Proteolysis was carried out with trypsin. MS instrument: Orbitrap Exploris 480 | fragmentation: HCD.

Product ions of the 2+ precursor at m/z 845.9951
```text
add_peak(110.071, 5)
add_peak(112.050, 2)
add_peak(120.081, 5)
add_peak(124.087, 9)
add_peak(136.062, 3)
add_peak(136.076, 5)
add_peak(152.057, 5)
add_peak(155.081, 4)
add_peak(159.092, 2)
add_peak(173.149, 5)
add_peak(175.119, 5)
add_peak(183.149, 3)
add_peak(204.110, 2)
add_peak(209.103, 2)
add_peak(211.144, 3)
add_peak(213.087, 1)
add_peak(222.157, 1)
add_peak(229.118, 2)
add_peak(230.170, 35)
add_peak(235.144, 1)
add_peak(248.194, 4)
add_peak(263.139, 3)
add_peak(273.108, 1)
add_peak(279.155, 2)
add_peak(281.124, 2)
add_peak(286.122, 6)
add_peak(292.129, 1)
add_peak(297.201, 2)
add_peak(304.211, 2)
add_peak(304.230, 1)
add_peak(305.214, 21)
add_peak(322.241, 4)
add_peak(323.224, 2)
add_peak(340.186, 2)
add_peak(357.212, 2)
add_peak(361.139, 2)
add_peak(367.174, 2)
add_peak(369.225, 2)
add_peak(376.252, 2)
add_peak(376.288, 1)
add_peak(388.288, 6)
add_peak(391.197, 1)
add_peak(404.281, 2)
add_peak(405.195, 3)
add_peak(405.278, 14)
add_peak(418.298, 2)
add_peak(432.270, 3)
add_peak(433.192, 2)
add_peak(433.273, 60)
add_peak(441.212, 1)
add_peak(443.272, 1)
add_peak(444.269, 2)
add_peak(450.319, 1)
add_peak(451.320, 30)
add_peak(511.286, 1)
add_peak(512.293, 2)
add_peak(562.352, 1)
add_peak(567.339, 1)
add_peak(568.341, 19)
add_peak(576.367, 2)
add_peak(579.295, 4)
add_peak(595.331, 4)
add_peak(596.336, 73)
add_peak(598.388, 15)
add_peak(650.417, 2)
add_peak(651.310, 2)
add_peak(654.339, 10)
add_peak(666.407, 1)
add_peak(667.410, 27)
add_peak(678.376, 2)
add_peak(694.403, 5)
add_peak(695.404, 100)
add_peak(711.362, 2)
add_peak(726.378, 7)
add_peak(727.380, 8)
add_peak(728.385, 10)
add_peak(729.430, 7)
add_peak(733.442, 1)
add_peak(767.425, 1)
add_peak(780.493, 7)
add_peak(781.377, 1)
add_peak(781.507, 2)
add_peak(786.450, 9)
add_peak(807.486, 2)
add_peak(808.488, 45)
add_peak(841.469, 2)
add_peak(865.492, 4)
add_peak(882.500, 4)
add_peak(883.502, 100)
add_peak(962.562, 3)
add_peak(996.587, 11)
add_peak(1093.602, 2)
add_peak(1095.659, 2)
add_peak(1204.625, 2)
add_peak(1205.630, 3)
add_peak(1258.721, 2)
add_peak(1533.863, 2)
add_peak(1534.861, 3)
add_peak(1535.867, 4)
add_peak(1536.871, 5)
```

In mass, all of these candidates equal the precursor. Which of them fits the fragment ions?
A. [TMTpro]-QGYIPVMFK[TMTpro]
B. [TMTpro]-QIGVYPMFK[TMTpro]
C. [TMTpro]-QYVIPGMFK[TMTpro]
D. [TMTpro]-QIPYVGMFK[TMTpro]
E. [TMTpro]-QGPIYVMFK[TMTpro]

C.

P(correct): 99%
Peak labels: 120.081 is imm F; 136.076 is imm Y; 155.081 is int(PG); 183.149 is int(IP-CO); 211.144 is int(IP); 235.144 is int(YV-CO); 263.139 is int(YV); 286.122 is int(PGM); 305.214 is intact tag; 405.278 is a1; 433.192 is int(PGMF); 433.273 is b1; 451.320 is y1; 568.341 is a2; 596.336 is b2; 598.388 is y2; 667.410 is a3; 678.376 is b3-NH3; 695.404 is b3; 729.430 is y3; 780.493 is a4; 786.450 is y4; 808.488 is b4; 883.502 is y5; 962.562 is b6; 996.587 is y6; 1093.602 is b7; 1095.659 is y7; 1258.721 is y8